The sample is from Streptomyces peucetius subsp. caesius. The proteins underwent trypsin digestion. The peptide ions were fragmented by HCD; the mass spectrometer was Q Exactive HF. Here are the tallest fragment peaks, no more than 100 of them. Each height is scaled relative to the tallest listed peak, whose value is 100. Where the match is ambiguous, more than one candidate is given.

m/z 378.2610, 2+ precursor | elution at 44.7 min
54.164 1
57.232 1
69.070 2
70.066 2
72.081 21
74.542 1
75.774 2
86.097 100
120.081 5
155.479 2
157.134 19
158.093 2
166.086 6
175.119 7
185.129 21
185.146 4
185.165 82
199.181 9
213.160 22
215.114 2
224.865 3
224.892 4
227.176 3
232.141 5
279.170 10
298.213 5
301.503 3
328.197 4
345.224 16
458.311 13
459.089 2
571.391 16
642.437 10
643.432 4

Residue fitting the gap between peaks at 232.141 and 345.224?
The residue matching the gap of 113.083 is leucine or isoleucine (L/I), residue mass 113.084.

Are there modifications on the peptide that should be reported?
No, none to report.

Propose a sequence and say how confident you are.
IALILGR, very strong

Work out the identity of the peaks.
175.119 -> y(1) | 232.141 -> y(2) | 345.224 -> y(3) | 458.311 -> y(4) | 571.391 -> y(5) | 185.129 -> b(2) | 298.213 -> b(3) | 158.093 -> y(1)-NH3 | 215.114 -> y(2)-NH3 | 328.197 -> y(3)-NH3 | 157.134 -> a(2) | 199.181 -> int LI-CO | 227.176 -> int LI | 86.097 -> imm(L/I)